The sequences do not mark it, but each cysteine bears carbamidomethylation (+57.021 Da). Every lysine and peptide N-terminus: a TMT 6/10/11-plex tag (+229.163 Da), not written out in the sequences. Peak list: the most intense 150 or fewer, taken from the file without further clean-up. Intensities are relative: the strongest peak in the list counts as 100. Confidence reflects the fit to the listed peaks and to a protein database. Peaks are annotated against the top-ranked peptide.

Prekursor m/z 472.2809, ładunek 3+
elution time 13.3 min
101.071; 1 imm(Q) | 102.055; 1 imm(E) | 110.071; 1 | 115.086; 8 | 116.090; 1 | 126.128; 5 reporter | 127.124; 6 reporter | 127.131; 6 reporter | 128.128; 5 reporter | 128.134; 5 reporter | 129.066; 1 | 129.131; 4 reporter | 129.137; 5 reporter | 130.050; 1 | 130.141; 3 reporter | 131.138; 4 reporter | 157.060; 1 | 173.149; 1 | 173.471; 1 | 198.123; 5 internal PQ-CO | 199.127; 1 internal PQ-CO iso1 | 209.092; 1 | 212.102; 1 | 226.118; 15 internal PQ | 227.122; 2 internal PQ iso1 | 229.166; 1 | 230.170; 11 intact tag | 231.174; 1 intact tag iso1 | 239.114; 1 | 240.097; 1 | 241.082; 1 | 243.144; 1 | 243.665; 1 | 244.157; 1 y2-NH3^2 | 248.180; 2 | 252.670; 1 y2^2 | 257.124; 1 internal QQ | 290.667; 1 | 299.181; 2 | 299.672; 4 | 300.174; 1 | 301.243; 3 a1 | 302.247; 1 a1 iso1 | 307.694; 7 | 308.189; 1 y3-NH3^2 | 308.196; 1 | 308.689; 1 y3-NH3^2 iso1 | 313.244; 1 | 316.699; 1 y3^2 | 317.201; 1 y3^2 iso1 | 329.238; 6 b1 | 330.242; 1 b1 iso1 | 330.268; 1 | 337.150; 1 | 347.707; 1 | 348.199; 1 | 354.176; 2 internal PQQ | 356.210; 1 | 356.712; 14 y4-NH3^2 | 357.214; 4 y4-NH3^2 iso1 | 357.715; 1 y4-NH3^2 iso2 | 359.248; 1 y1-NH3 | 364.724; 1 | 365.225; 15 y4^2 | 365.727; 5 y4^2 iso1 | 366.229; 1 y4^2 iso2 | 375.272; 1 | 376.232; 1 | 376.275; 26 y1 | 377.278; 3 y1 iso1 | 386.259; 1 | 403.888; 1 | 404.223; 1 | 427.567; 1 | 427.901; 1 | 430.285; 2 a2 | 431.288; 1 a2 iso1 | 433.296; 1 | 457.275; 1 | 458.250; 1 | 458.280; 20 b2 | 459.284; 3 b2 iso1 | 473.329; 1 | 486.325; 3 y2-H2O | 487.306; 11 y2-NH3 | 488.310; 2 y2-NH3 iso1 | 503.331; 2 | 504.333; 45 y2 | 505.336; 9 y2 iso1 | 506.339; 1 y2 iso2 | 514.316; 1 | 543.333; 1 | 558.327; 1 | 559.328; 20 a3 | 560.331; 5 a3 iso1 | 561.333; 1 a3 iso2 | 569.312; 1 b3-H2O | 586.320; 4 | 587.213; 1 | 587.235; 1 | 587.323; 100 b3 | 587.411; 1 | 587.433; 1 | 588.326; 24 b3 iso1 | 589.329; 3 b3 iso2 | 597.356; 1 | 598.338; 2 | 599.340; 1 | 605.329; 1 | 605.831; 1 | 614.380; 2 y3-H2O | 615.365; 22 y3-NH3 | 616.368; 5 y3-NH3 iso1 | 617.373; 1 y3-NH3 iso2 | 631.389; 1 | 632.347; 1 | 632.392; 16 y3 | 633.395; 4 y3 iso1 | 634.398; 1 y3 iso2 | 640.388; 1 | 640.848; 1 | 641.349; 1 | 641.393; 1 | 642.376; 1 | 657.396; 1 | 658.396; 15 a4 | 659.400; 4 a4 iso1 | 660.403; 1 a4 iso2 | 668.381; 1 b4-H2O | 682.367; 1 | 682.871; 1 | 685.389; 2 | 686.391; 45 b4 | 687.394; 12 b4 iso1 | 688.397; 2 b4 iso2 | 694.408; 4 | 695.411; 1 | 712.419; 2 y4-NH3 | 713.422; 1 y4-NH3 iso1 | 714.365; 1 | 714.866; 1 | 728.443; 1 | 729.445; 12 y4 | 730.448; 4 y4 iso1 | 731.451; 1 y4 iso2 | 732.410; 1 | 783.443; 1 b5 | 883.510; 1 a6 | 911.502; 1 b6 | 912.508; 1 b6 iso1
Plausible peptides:
#1 VEEVPQQK (99%)
Modifications: only the fixed ones
Precursor error: -1.7 ppm
Explained intensity: 88%
Backbone bonds with an ion: 7 of 7
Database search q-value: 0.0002
Protein match: Nascent polypeptide-associated complex subunit alpha (CTHT_0014480, G0S1Q9)
Residues: 6-13
Species: Chaetomium thermophilum
Residues whose order the peaks leave open: none

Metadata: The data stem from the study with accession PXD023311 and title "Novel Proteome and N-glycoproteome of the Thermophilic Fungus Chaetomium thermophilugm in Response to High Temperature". The sample comes from Thermochaetoides thermophila. The digestion used trypsin. MS instrument: Q Exactive Plus | fragmentation: HCD.